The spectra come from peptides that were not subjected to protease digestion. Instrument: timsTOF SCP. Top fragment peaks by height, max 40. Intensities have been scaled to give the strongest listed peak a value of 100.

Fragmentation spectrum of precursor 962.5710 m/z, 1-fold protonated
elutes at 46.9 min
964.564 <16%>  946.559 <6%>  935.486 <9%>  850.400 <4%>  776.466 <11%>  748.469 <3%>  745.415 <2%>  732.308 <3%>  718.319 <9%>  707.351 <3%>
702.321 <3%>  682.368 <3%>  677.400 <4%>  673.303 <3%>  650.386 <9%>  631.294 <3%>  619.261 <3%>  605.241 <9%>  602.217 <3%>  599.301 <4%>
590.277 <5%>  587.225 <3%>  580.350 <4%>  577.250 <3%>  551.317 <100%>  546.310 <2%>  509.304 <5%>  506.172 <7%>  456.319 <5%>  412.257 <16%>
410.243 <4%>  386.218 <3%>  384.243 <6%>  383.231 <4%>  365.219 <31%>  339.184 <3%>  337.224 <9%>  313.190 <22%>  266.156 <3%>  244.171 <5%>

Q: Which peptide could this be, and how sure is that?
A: {"AQLVPAPVPA": "99%"}

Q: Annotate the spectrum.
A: 313.19 b3, 365.22 y4-H2O, 383.23 y4, 412.26 b4, 509.30 b5, 551.32 y6, 580.35 b6, 650.39 y7, 677.40 b7, 748.47 a8, 776.47 b8

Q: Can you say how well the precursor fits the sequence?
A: The computed m/z is 962.5669; the error is therefore +4.2 ppm.

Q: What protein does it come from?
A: ProSAAS (PCSK1N, Q9UHG2), residues 152 to 161.

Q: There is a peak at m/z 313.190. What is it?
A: That's b3 at m/z 313.190, in other words the first 3 residues (AQL), charge 1+.